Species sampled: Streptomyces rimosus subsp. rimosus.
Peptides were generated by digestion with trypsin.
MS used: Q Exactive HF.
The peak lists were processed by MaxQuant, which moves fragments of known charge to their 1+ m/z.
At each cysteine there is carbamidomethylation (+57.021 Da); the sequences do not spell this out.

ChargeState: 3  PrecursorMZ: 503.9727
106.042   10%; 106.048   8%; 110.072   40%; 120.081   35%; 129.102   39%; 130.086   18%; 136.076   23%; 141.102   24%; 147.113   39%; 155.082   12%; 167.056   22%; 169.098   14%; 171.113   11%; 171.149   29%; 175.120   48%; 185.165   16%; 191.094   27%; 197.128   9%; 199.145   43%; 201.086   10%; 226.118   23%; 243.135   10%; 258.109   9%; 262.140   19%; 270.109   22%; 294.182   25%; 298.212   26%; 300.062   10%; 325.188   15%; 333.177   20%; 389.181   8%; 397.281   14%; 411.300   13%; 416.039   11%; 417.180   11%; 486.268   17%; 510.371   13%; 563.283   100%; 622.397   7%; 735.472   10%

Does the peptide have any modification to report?
No, nothing to report.

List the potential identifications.
VVVVLPGAVLPGDFK - 99%

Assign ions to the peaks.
[(120.08, "immonium F"), (129.10, "y1-H2O"), (130.09, "y1-NH3"), (147.11, "y1"), (155.08, "internal PG"), (171.11, "internal AV"), (171.15, "a2"), (199.15, "b2"), (226.12, "internal PGA"), (270.11, "internal PGD"), (294.18, "y2"), (298.21, "b3"), (325.19, "internal PGAV"), (397.28, "b4"), (411.30, "internal VVVL"), (417.18, "internal PGDF"), (510.37, "b5"), (563.28, "y5"), (735.47, "b8")]

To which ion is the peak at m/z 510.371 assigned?
m/z 510.371 is identified as b5, representing the first 5 residues (VVVVL), charge 1+.

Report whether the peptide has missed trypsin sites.
No.

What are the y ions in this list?
y1, y2 and y5.